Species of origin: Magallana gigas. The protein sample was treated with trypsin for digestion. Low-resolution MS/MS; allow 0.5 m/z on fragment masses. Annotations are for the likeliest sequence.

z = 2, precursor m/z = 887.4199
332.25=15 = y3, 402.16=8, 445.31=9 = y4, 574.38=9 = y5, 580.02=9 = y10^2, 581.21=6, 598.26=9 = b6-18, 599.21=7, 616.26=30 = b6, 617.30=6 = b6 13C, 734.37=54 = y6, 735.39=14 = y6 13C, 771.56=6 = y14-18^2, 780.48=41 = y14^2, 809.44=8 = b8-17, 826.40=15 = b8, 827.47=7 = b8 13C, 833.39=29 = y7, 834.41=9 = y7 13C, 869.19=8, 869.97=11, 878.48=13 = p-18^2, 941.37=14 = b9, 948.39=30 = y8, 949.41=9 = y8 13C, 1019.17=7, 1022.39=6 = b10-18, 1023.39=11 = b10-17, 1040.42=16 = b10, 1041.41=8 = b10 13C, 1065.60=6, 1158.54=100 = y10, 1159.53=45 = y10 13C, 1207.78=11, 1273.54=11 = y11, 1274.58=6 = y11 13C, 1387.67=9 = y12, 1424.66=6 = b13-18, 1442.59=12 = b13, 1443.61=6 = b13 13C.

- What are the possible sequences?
  1. TLGDNDPLDVC[Carbamidomethyl]EIGQK - 0.99

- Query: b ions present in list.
  b6, b8, b9, b10 and b13.

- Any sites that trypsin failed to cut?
  Count: 0.

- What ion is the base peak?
  The peak at m/z 1158.54 belongs to y10, i.e. the last 10 residues (PLDVCEIGQK), charge 1+.